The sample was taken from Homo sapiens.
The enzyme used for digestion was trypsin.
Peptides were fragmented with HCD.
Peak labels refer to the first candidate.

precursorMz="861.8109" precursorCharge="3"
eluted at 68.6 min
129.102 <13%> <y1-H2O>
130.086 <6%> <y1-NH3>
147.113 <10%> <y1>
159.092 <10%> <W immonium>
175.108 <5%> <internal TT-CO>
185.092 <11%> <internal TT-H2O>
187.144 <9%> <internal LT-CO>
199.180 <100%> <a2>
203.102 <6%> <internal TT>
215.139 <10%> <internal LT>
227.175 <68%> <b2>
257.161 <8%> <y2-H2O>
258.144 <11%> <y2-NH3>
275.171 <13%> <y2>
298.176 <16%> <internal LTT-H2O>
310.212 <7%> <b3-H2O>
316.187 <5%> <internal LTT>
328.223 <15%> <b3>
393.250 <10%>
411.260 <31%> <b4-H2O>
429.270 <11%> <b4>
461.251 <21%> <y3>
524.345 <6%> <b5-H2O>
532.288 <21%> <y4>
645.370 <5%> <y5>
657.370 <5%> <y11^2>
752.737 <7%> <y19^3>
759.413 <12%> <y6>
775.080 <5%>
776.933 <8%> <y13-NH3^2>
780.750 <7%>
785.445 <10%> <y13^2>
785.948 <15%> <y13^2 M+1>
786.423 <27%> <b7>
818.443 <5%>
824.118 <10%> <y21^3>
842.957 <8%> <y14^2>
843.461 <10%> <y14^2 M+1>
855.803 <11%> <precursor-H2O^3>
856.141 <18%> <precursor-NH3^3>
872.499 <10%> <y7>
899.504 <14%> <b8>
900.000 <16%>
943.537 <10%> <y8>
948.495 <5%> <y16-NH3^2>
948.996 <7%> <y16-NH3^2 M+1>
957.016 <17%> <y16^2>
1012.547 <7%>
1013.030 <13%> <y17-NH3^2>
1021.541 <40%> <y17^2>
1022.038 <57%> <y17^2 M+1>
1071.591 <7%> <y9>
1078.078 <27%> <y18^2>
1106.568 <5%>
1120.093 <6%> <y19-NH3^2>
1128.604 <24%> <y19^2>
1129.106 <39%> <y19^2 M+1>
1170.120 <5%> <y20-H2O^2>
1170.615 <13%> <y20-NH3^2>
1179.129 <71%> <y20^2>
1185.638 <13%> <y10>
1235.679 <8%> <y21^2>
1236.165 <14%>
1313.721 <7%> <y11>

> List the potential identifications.
ILTTIEDLDQKKNQALNIAWQK
Confidence: 0.99